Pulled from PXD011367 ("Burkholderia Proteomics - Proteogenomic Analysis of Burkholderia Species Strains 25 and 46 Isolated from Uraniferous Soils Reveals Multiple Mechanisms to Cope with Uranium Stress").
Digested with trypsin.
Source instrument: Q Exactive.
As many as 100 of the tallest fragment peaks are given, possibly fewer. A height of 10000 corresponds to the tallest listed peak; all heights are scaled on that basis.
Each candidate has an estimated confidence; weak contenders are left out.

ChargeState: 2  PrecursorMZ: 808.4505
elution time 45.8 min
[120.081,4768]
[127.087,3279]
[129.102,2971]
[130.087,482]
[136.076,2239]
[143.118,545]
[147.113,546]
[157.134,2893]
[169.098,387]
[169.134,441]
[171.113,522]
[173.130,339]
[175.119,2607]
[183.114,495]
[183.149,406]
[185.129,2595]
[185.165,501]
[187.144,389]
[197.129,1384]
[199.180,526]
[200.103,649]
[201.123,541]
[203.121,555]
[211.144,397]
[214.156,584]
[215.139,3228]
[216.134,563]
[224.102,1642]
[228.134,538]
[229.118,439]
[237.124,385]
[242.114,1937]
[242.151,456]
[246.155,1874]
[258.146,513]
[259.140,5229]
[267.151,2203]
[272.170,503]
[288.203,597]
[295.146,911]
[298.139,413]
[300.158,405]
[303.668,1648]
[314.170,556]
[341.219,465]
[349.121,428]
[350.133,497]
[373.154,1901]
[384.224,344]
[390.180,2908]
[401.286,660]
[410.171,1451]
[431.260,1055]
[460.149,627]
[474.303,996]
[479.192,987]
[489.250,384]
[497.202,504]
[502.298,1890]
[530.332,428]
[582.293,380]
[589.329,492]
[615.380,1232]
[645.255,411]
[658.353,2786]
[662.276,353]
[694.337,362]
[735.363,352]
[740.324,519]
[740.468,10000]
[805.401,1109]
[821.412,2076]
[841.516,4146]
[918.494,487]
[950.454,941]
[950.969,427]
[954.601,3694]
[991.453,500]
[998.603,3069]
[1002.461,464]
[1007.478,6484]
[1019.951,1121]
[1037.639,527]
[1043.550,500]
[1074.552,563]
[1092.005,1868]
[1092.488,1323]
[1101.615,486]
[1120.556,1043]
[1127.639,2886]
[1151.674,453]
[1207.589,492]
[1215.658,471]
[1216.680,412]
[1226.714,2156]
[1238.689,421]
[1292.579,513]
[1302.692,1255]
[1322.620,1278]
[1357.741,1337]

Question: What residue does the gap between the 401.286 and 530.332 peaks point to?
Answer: The gap equals 129.046 and corresponds to glutamate (E), which has a residue mass of 129.043.

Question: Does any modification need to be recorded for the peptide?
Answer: Yes. On the peptide: oxidation on M6.

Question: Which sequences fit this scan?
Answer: ALESNM[Oxidation]LTPIELIR
Chance of being right: 90%

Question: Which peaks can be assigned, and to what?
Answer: 740.468 -> y6 | 841.516 -> y7 | 954.601 -> y8 | 157.134 -> a2 | 175.119 -> y1 | 185.129 -> b2 | 1302.692 -> y11 | 401.286 -> y3 | 288.203 -> y2 | 314.170 -> b3 | 1037.639 -> y9-CH4SO | 1101.615 -> y9 | 1215.658 -> y10 | 1151.674 -> y10-CH4SO | 530.332 -> y4 | 645.255 -> b6-NH3 | 662.276 -> b6

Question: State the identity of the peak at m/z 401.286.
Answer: m/z 401.286 = y3; the last 3 residues (LIR), charge 1+.

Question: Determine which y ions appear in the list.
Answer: y1, y2, y3, y4, y6, y7, y8, y9, y10 and y11.